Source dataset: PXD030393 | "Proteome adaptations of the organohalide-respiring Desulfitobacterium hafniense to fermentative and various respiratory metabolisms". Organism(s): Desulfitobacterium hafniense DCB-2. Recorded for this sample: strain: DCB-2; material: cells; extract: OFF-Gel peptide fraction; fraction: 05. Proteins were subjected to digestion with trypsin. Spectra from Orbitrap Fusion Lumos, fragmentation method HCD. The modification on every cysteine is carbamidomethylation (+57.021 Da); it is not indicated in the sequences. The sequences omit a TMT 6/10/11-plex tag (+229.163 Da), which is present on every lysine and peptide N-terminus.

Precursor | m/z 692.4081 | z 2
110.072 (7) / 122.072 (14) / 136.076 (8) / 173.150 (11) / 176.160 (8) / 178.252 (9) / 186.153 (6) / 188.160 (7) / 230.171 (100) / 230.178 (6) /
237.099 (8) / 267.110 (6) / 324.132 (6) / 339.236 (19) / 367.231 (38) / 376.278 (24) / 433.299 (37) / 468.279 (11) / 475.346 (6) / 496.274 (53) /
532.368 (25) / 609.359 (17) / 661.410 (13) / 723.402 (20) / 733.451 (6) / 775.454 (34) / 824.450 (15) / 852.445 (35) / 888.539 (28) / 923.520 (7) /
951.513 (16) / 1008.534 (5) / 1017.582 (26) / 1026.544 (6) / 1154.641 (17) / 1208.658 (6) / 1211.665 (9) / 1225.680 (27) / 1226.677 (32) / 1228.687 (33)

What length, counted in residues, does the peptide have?
8 amino acid residues.

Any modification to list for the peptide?
No, none to report.

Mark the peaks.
{"y1 +K": 376.28, "y2 +G": 433.30, "y3 +V": 532.37, "y4 +E": 661.41, "y5 +N": 775.45, "y6 +I": 888.54, "y7 +E": 1017.58, "b1 +H": 367.23, "b2 +E": 496.27, "b3 +I": 609.36, "b4 +N": 723.40, "b5 +E": 852.45, "b6 +V": 951.51, "b7 +G": 1008.53, "a1": 339.24, "a2": 468.28, "a5": 824.45, "a6": 923.52, "imm H": 110.07, "tag ion": 230.17}

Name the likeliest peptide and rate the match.
HEINEVGK - secure, 99%

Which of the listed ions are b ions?
b1, b2, b3, b4, b5, b6 and b7.